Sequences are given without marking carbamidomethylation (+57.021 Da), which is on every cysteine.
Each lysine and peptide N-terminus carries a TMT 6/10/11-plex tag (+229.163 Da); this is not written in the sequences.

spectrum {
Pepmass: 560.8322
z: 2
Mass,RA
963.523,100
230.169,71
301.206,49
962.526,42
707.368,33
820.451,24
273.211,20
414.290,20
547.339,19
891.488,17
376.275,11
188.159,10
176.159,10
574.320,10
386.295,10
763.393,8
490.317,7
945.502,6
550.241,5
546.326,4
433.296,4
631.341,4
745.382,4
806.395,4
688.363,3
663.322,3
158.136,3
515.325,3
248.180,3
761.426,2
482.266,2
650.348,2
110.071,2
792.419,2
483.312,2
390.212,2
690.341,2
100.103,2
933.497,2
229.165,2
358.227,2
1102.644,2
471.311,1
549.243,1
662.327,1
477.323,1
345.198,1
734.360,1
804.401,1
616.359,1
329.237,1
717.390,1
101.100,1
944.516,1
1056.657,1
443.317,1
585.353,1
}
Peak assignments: whole tag at 230.169, a1 at 273.211, b1 at 301.206, y1 at 376.275, a2 at 386.295, b2 at 414.290, y2 at 433.296, y3 at 490.317, a3 at 546.326, y4 at 547.339, b3 at 574.320, b4 at 631.341, b5 at 688.363, y5-17 at 690.341, y5 at 707.368, a6 at 717.390, b6 at 745.382, y6 at 820.451
Peptide candidates: {"AICGGGK": "70%", "ALCGGGK": "30%"}
These differ only by I and L, which have the same mass.

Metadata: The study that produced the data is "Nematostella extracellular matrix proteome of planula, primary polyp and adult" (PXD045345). Origin (species): Nematostella vectensis. Experimental condition: material: decellularized mesoglea (extracellular matrix). The protease used was trypsin. MS/MS acquired on Q Exactive.